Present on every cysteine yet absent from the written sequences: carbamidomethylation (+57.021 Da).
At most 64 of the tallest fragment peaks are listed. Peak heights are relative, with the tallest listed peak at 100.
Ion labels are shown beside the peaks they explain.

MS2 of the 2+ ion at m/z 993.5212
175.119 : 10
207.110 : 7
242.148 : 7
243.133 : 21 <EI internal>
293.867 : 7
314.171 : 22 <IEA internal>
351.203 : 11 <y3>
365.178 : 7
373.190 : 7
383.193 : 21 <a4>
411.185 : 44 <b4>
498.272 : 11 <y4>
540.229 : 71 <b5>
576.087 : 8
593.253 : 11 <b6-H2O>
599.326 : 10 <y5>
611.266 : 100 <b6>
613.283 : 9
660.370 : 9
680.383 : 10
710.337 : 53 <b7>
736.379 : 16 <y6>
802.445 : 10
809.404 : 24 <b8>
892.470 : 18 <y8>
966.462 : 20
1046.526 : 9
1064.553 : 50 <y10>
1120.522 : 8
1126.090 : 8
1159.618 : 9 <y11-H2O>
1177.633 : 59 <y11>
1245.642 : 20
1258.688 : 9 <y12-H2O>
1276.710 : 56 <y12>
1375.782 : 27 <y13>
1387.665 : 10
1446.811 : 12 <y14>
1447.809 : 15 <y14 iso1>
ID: (-17.03)-QGEIEAVVIATGVHTFFGK
Probability: 0.50
Next best: (-17.03)-QGELEAVVIATGVHTFFGK, 0.50
Measured neutral mass: 1985.028 Da

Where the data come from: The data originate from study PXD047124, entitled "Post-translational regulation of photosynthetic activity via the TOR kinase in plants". Taxon: Nicotiana benthamiana. The protein sample was treated with trypsin for digestion. The peptide ions were fragmented by HCD; the mass spectrometer was Q Exactive.